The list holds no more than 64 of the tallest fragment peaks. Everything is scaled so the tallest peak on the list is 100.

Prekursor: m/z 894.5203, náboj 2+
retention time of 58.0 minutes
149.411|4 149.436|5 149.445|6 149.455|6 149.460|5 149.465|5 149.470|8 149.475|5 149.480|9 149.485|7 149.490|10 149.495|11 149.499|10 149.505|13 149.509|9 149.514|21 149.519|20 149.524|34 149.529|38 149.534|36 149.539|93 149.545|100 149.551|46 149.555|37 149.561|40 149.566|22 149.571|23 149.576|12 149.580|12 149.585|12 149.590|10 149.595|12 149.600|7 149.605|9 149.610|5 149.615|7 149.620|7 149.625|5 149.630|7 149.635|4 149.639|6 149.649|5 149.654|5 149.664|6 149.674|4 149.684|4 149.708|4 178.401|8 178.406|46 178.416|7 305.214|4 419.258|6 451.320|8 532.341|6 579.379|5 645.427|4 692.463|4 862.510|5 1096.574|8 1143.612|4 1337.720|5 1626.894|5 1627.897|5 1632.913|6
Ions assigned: {"y1 +K(tmtpro)": 451.32, "y2 +Q": 579.38, "y3 +L": 692.46, "y6 +C(cam)YQ": 1143.61, "b1 +(tmtpro)-N": 419.26, "b2 +L": 532.34, "b3 +L": 645.43, "b6 +C(cam)YQ": 1096.57, "b8 +LQ": 1337.72, "cleaved tag": 305.21}
Ranked matches:
* (tmtpro)-NLLC(cam)YQLQK(tmtpro) (prob. 70%)
* another sequence or form (prob. 30%)
Neutral mass: 1787.026 Da

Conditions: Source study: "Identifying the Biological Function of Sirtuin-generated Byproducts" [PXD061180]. This sample is of Homo sapiens origin. Proteins were digested with trypsin. The measurements used Orbitrap Fusion Lumos as the mass spectrometer and HCD for fragmentation.